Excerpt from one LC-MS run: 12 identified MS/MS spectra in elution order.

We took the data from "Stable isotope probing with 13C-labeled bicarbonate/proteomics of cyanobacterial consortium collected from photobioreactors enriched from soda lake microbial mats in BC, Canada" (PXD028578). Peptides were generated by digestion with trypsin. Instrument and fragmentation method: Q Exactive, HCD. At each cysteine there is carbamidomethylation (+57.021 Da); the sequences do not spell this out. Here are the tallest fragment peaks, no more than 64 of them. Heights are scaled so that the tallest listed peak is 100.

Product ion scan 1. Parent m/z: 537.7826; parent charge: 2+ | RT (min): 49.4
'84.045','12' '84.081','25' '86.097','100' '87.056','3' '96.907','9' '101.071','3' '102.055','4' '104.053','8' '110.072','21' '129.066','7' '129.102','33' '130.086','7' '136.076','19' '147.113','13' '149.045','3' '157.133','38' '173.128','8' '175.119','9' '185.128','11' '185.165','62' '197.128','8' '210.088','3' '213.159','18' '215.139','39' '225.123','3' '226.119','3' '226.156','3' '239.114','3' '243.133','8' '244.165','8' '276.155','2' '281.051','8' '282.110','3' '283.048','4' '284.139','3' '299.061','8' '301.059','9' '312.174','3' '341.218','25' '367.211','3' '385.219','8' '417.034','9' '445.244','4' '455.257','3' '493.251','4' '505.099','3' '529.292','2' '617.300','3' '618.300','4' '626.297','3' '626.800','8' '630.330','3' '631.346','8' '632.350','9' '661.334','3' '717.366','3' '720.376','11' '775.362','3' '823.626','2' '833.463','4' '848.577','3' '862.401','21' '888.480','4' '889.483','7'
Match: VLSNFEHTK
P(correct): 95%
Intensity explained: 49% | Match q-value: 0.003
What each peak is:
86.097  immonium L/I
185.165  a2
129.102  y1-H2O
84.081  immonium K-NH3
862.401  y7
110.072  immonium H
213.159  b2
147.113  y1
84.045  immonium E-H2O
385.219  y3
130.086  y1-NH3
102.055  immonium E
87.056  immonium N
775.362  y6
661.334  y5
367.211  y3-H2O
Probably mixed in: EILGAHNPPK [z=2] - b2 243.133, y2 244.165, y3 341.218, y4 455.257, y7 720.376, y8 833.463

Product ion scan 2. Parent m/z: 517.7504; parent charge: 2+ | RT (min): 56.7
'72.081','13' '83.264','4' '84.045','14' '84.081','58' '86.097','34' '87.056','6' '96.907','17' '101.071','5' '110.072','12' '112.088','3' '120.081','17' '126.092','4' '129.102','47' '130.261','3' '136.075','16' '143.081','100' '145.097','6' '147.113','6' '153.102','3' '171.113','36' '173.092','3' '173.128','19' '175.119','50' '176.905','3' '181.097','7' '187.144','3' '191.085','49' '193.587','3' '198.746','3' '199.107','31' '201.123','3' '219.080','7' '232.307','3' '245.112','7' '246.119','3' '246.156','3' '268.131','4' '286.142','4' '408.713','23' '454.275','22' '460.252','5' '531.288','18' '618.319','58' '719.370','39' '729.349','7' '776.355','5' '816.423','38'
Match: SMPTSAAVDR
P(correct): 99%
Intensity explained: 37% | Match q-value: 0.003
What each peak is:
618.319  y6
175.119  y1
191.085  a2
719.370  y7
816.423  y8
408.713  y8²⁺
531.288  y5
72.081  immonium V
219.080  b2
460.252  y4
268.131  internal PTS-H2O
286.142  internal PTS
112.088  immonium R-NH3

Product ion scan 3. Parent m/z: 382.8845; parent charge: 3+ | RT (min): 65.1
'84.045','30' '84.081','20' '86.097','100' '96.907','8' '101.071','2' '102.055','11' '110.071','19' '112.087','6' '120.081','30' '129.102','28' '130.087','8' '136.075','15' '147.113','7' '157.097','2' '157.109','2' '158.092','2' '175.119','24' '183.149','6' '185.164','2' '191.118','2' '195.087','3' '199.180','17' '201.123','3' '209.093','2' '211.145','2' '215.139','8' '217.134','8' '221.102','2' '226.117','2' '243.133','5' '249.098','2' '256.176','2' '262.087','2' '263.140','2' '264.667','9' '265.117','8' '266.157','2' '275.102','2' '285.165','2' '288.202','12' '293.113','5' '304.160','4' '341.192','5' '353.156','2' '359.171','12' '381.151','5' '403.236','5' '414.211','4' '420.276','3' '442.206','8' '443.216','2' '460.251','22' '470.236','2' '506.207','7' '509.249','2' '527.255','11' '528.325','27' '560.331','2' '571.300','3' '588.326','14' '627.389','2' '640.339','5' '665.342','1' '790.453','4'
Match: RVFQGVGVER
P(correct): 99%
Intensity explained: 28% | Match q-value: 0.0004
What each peak is:
120.081  b2-NH3²⁺
84.045  immonium E-H2O
175.119  y1
460.251  y4
588.326  b5
102.055  immonium E
112.087  immonium R-NH3
403.236  y3
304.160  y2
571.300  b5-NH3
101.071  immonium Q
157.109  y1-H2O
266.157  b4²⁺
256.176  b2
158.092  y1-NH3
560.331  a5

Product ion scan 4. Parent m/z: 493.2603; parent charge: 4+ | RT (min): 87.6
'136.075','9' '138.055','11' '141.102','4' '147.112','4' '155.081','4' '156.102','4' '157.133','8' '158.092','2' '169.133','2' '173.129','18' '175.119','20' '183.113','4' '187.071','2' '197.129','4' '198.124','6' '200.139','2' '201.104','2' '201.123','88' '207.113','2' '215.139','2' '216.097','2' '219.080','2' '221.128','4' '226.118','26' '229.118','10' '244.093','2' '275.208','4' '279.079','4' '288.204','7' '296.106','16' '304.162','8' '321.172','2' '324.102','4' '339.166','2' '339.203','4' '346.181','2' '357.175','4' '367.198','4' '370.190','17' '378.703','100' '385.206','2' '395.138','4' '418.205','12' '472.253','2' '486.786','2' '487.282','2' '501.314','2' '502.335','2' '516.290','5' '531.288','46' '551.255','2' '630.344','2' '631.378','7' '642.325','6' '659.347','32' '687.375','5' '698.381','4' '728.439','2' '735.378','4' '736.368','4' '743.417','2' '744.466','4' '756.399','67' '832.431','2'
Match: CYALVGHQEPAIENLKK
P(correct): 90%
Intensity explained: 9% | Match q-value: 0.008
What each peak is:
296.106  a2
136.075  immonium Y
631.378  y5
324.102  b2
147.112  y1
395.138  b3
744.466  y6
275.208  y2
502.335  y4
Probably mixed in: DLPQINER [z=2] - y1 175.119, b2 229.118, y2 304.162, y3 418.205, y4 531.288, y5 659.347, y6 756.399

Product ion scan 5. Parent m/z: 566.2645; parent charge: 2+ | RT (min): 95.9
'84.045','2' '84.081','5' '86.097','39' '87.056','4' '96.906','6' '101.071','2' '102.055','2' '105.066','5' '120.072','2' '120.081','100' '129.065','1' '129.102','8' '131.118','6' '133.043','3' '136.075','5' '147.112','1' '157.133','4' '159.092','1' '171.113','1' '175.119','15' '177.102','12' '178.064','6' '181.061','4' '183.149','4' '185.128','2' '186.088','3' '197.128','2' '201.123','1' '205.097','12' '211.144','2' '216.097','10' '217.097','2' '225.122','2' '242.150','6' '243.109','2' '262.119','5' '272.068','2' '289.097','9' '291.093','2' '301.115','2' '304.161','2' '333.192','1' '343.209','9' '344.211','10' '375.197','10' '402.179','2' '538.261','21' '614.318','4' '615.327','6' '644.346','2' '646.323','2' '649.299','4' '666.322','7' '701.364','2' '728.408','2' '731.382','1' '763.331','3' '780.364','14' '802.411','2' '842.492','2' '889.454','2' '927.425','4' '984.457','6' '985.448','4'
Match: FGFNQYAER
P(correct): 99%
Intensity explained: 55% | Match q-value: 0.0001
What each peak is:
120.081  immonium F
538.261  y4
175.119  y1
780.364  y6
177.102  a2
205.097  b2
375.197  y3
666.322  y5
984.457  y8
136.075  immonium Y
262.119  internal FN
649.299  y5-NH3
927.425  y7
87.056  immonium N
763.331  y6-NH3
84.045  immonium E-H2O
243.109  internal NQ
101.071  immonium Q
102.055  immonium E
304.161  y2

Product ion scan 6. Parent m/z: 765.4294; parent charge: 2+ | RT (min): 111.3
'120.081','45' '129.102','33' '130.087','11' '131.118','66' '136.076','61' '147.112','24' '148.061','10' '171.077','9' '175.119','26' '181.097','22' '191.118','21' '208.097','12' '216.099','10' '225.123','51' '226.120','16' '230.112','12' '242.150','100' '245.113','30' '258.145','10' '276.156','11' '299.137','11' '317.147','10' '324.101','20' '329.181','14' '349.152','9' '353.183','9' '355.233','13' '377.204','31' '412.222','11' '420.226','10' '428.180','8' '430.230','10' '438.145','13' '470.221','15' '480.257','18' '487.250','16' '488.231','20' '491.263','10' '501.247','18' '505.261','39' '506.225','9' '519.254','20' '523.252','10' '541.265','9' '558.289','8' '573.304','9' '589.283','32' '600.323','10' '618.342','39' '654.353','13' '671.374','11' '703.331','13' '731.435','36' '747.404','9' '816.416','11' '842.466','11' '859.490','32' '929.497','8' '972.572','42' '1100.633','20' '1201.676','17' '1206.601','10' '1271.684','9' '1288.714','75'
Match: LQSTQLQLIQTEK
P(correct): 99%
Intensity explained: 57% | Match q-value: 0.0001
What each peak is:
242.150  b2
1288.714  y11
225.123  b2-NH3
972.572  y8
618.342  y5
505.261  y4
731.435  y6
129.102  y1-H2O
859.490  y7
377.204  y3
147.112  y1
488.231  y4-NH3
1100.633  y9
1201.676  y10
487.250  y4-H2O
329.181  b3
355.233  internal LQL
654.353  b6-NH3
230.112  internal TQ
130.087  y1-NH3
671.374  b6
412.222  b4-H2O
299.137  internal QST-H2O
842.466  y7-NH3
276.156  y2
430.230  b4
258.145  y2-H2O
216.099  internal QS
317.147  internal QST
541.265  b5-NH3
1271.684  y11-NH3
558.289  b5

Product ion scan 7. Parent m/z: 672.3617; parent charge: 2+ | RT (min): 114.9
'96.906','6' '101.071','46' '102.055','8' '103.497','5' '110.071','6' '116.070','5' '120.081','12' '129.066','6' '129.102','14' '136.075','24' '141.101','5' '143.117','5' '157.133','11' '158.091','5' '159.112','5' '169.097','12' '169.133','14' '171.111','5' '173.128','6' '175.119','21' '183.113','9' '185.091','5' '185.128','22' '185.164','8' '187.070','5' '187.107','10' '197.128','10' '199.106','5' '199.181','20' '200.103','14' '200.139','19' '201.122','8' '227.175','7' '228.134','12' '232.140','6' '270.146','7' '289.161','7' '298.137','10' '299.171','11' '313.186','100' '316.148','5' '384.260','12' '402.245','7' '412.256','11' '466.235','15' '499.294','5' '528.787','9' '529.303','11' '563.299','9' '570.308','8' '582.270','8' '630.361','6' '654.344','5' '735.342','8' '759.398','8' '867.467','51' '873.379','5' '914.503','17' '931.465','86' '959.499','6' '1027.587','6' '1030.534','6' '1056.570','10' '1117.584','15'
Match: VSTPSLETPLSGR
P(correct): 90%
Intensity explained: 15% | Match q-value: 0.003
What each peak is:
175.119  y1
169.097  b2-H2O
529.303  y5
187.107  b2
1056.570  y10
528.787  y10²⁺
570.308  y11-H2O²⁺
759.398  y7
102.055  immonium E
270.146  b3-H2O
232.140  y2
630.361  y6
159.112  a2
158.091  y1-NH3

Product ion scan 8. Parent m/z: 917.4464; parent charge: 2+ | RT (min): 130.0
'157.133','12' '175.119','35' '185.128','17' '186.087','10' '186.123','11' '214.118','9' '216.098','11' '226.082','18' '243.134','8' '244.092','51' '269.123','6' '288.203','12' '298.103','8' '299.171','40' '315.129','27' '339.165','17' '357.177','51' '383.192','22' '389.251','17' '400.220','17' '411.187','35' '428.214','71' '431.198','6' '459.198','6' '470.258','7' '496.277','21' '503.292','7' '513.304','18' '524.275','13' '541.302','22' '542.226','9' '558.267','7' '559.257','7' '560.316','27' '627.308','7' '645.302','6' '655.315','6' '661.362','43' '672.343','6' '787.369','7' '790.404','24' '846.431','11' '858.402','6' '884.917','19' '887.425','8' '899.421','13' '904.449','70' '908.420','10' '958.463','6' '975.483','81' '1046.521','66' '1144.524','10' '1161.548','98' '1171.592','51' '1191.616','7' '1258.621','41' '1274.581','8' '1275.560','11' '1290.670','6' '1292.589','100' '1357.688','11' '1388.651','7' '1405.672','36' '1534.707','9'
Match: LANELMDAANETGNTIR isolated at M+1
P(correct): 90%
Intensity explained: 80%
What each peak is:
1292.589  y12
1161.548  y11
975.483  y9
428.214  b4
904.449  y8
1046.521  y10
244.092  internal NE
357.177  internal NEL
661.362  y6
299.171  b3
1405.672  y13
411.187  b4-NH3
175.119  y1
560.316  y5
315.129  internal ANE
790.404  y7
541.302  b5
226.082  internal NE-H2O
513.304  a5
389.251  y3
185.128  b2
400.220  a4
339.165  internal NEL-H2O
524.275  b5-NH3
288.203  y2
157.133  a2
216.098  internal NT
1275.560  y12-NH3
186.087  internal AN
1144.524  y11-NH3
1534.707  y14
887.425  y8-NH3
243.134  internal EL
1274.581  y12-H2O
503.292  y4
1388.651  y13-NH3
787.369  b7
672.343  b6
858.402  b8
655.315  b6-NH3
958.463  y9-NH3
431.198  internal LMDA

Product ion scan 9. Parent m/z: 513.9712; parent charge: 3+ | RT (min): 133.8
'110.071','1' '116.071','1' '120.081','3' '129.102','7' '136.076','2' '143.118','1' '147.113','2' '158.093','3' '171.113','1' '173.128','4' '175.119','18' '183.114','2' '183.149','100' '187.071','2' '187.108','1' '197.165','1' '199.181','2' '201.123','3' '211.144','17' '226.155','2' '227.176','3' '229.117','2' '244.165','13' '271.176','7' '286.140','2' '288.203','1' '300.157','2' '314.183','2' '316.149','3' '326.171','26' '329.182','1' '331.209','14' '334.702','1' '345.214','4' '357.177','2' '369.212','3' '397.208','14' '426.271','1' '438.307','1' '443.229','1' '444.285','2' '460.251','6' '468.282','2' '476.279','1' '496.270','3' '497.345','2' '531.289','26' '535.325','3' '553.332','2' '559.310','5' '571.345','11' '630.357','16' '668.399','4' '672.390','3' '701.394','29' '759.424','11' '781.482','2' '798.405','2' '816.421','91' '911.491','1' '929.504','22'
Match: KILTDPLSIDVTPK
P(correct): 90%
Intensity explained: 14% | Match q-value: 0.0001
What each peak is:
244.165  y2
759.424  y7
571.345  b5
129.102  y1-H2O
559.310  y5
668.399  b6
345.214  y3
672.390  y6
553.332  b5-H2O
226.155  y2-H2O
147.113  y1
444.285  y4
781.482  b7
426.271  y4-H2O
334.702  b6²⁺
476.279  y9-H2O²⁺
438.307  b4-H2O

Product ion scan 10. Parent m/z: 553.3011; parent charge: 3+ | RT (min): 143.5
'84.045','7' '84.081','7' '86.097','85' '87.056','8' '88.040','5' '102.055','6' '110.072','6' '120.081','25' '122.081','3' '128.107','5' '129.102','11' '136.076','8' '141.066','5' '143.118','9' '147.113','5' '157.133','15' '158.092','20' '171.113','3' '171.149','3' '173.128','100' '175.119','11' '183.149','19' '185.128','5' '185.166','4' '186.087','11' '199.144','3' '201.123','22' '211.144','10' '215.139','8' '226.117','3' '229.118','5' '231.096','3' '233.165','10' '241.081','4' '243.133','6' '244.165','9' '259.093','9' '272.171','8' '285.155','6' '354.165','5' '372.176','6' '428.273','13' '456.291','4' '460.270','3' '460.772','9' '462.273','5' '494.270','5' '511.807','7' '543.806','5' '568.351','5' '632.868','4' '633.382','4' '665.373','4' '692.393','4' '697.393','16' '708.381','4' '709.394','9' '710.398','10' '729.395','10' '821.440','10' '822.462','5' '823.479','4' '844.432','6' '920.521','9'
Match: SIEELVVVVM(ox)DRPR
P(correct): 90%
Intensity explained: 57% | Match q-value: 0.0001
What each peak is:
173.128  a2
86.097  immonium L/I
201.123  b2
158.092  y1-NH3
697.393  y12-CH4SO²⁺
428.273  y3
175.119  y1
729.395  y12²⁺
259.093  internal EE
215.139  internal IE-CO
272.171  y2
511.807  y9-CH4SO²⁺
84.045  immonium E-H2O
102.055  immonium E
372.176  internal IEE
243.133  internal IE
543.806  y9²⁺
462.273  y8-CH4SO²⁺
494.270  y8²⁺
88.040  immonium D
354.165  internal IEE-H2O
241.081  internal EE-H2O
171.149  internal VV-CO
199.144  internal VV
231.096  internal EE-CO

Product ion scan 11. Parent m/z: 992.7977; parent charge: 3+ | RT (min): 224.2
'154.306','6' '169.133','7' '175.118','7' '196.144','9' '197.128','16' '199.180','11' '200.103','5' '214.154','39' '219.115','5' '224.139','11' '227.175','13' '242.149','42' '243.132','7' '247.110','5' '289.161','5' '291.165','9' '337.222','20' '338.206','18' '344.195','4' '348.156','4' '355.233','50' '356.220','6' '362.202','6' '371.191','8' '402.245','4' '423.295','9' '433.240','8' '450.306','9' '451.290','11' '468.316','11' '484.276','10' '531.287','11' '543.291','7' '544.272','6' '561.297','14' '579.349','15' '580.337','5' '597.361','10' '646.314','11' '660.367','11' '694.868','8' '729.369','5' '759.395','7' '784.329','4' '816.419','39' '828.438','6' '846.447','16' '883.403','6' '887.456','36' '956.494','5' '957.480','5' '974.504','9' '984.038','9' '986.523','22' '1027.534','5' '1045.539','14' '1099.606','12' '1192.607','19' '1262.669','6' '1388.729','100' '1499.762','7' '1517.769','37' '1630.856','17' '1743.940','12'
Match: M(ox)VTYCLVAGGTGPM(ox)DEYLVAGIDEINR
P(correct): 99%
Intensity explained: 26% | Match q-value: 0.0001
What each peak is:
242.149  internal AGI
816.419  y7
887.456  y8
986.523  y9
1099.606  y10
646.314  y5
531.287  y4
175.118  y1
759.395  y6
1262.669  y11
883.403  b7
247.110  b2
219.115  a2
289.161  y2
784.329  b6
348.156  b3
402.245  y3

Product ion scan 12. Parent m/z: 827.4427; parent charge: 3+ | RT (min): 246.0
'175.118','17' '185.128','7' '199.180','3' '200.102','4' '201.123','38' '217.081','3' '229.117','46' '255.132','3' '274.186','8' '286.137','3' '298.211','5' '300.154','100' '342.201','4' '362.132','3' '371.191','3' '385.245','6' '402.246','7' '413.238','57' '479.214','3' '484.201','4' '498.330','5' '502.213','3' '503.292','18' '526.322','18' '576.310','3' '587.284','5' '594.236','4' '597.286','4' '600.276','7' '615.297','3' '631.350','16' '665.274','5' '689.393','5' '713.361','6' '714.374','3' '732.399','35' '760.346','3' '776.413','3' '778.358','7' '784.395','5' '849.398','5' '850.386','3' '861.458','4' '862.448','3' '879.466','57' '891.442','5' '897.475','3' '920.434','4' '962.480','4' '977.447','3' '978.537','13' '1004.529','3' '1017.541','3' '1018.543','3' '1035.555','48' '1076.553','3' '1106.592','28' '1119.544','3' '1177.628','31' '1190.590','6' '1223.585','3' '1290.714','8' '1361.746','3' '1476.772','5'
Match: DLALIYSEVDAIAAGVFTQTQVR
P(correct): 99%
Intensity explained: 84% | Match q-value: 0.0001
What each peak is:
300.154  b3
879.466  y7
413.238  b4
1035.555  y9
229.117  b2
201.123  a2
732.399  y6
1177.628  y11
1106.592  y10
503.292  y4
526.322  b5
175.118  y1
631.350  y5
978.537  y8
274.186  y2
1290.714  y12
185.128  internal LA
402.246  y3
385.245  a4
1190.590  b11
298.211  internal LAL
1476.772  y14
498.330  a5
200.102  internal AAG
861.458  y7-H2O
1018.543  y9-H2O M+1
1004.529  b9
371.191  internal DAIA
1017.541  y9-H2O
1119.544  b10
1361.746  y13
776.413  b7
217.081  internal SE
479.214  internal YSEV
286.137  internal VDA